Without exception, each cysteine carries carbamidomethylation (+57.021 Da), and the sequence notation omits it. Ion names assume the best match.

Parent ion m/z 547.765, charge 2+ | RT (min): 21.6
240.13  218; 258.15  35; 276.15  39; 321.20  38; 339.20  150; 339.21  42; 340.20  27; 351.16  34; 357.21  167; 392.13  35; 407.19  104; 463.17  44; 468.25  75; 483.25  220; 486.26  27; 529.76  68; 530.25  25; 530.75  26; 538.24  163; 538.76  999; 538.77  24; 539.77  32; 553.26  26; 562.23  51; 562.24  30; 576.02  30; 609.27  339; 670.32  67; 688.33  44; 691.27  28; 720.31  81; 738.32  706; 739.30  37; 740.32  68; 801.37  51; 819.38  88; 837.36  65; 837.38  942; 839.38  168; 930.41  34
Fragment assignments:
- 276.15: y2 +EK
- 407.19: y3 +M
- 538.24: y4 +M
- 609.27: y5 +A
- 738.32: y6 +E
- 837.38: y7 +V
- 483.25: y8^2 +K
- 258.15: b2 +EK
- 357.21: b3 +V
- 486.26: b4 +E
- 688.33: b6 +AM
- 819.38: b7 +M
- 720.31: y6-H2O
- 240.13: b2-H2O
- 339.20: b3-H2O
- 468.25: b4-H2O
- 670.32: b6-H2O
- 801.37: b7-H2O
- 930.41: b8-H2O
- 538.76: prec-H2O^2
- 392.13: internal MME
- 463.17: internal EAMM
Peptide: EKVEAMMEK - confident, 99%
Modifications: none
Elemental formula: C45H79N11O16S2
Calculated mass: 1093.5148 Da
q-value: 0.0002
Organism: Candidatus Lokiarchaeum
Precursor neutral mass: 1093.515 Da
Residues the ladder does not order: E8-K9

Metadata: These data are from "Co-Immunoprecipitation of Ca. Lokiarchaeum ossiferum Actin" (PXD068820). Species of origin: Candidatus Lokiarchaeum ossiferum. Proteins were subjected to digestion with trypsin. What were the spectra measured on? timsTOF HT.